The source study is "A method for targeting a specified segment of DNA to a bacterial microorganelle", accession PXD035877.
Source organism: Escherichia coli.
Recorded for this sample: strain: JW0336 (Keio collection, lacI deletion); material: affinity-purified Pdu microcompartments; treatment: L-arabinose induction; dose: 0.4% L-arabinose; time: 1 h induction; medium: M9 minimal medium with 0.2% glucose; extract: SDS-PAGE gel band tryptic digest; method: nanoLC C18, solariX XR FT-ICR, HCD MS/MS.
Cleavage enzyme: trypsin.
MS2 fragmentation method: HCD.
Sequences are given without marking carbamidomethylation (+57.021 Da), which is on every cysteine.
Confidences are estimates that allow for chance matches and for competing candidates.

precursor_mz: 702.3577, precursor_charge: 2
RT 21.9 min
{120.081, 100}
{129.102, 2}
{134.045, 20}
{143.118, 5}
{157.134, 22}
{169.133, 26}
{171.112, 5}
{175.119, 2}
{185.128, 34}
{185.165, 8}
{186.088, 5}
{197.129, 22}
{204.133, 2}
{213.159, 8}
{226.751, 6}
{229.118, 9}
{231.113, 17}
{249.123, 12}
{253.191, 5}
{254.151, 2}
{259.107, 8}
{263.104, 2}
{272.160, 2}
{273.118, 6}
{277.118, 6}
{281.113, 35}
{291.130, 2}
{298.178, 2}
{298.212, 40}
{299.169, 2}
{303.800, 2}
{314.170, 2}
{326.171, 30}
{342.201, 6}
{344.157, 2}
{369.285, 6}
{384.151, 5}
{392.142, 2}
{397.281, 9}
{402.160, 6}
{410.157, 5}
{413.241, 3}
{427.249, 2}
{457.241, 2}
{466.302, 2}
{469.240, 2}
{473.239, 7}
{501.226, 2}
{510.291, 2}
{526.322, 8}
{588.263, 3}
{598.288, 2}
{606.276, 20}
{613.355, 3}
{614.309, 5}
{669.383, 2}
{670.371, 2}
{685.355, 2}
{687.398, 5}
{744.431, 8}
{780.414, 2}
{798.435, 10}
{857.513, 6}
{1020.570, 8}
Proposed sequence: AILVESGQPVEFD
Confidence in the match: very high
Mods: none
Calculated mass: 1402.6980 Da
Bonds covered: 10 of 12
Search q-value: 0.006
Protein: Biotin carboxyl carrier protein of acetyl-CoA carboxylase (accB, P0ABE0)
Taxon: Escherichia coli
Measured neutral mass: 1402.701 Da
Cleavage: one end was not made by the enzyme
Residues whose order the peaks leave open: A1-I2, P9-V10
Peak annotations: 120.081 = F immonium, 298.212 = b3, 281.113 = y2, 185.128 = b2, 326.171 = int PVE, 169.133 = int PV-CO, 197.129 = int PV, 157.134 = a2, 134.045 = y1, 606.276 = y5, 249.123 = int EF-CO, 798.435 = b8, 397.281 = b4, 229.118 = int VE, 185.165 = int LV-CO, 213.159 = int LV, 259.107 = int EF-H2O, 526.322 = b5, 473.239 = int PVEF, 402.160 = int ESGQ, 273.118 = int SGQ, 369.285 = a4, 342.201 = int LVE, 277.118 = int EF, 186.088 = int GQ, 410.157 = y3, 588.263 = y5-H2O, 613.355 = b6, 392.142 = y3-H2O, 670.371 = b7, 263.104 = y2-H2O